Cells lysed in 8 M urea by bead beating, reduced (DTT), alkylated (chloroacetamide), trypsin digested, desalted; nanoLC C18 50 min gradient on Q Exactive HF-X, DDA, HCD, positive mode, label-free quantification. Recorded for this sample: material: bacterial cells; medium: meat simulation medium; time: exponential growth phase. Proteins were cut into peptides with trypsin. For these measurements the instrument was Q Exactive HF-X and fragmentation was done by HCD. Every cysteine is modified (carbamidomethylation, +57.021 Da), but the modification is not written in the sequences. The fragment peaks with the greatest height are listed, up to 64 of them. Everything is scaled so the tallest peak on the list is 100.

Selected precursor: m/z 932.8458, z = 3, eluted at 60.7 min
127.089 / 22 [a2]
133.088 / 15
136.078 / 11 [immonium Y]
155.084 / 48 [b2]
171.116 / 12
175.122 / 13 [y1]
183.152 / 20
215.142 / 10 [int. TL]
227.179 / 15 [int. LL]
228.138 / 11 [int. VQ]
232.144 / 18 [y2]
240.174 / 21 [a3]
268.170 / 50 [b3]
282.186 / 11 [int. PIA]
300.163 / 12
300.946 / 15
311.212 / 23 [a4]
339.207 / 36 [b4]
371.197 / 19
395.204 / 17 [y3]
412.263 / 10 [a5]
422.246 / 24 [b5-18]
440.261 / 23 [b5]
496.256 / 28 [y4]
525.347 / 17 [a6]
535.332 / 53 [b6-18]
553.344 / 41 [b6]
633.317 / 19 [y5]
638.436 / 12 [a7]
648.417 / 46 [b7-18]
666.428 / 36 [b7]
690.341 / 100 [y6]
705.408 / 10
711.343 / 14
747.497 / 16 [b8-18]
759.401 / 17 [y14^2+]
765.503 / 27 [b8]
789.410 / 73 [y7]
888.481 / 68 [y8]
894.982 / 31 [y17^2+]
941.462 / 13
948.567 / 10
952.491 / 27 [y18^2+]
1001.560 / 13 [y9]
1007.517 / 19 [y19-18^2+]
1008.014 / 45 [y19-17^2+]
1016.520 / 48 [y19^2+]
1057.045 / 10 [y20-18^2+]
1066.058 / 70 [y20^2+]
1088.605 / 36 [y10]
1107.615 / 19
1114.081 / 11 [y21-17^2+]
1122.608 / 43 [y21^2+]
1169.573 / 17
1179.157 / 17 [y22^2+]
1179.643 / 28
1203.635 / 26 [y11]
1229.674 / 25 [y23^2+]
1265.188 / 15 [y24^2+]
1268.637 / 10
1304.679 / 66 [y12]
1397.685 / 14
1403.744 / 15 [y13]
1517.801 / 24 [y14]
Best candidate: GPIATLLVQDGTLNVTDSIVVGHTYGR 0.99
Matched intensity: 86%; Backbone bonds with an ion: 23 of 26; Species: Brochothrix thermosphacta; Precursor neutral mass: 2795.516 Da; Order not fixed by the main ion series: G1-P2, G11-L13